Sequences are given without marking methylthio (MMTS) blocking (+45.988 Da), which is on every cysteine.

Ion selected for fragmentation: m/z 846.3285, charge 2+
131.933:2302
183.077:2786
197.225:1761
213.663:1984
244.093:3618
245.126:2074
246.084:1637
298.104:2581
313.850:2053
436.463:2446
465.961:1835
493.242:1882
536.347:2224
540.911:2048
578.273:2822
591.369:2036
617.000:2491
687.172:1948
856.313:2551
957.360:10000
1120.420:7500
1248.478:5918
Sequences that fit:
* EADQGAYTCEAMNSR	90%
Theoretical neutral mass: 1690.6385 Da | Intensity explained: 60% | Backbone bonds with an ion: 5 of 14 | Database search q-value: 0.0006 | Source protein: Basement membrane-specific heparan sulfate proteoglycan core protein (Hspg2, Q05793) | Location: 471-485 | Species: Mus musculus | Neutral mass: 1690.642 Da
Interpreted peaks:
  957.360 y8
  1120.420 y9
  1248.478 y11
  244.093 DQ internal
  578.273 y5
  183.077 b2-H2O
  298.104 b3-H2O
  856.313 y7
  245.126 y2-NH3

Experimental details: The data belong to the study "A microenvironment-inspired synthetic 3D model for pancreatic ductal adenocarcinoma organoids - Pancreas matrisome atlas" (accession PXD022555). Organism: Mus musculus. ECM proteins solubilised in urea/SDS, reduced (TCEP), alkylated (MMTS), deglycosylated (PNGaseF), S-Trap trypsin digestion, C18 desalting; nano-LC C18 70 min gradient, Q Exactive HF-X data-dependent MS2, label-free quantification, repeated injections. Experimental condition: strain: C57BL/6; material: pancreas; health: normal; extract: extracellular matrix proteins. Proteolysis was carried out with trypsin. What were the spectra measured on? Q Exactive HF-X.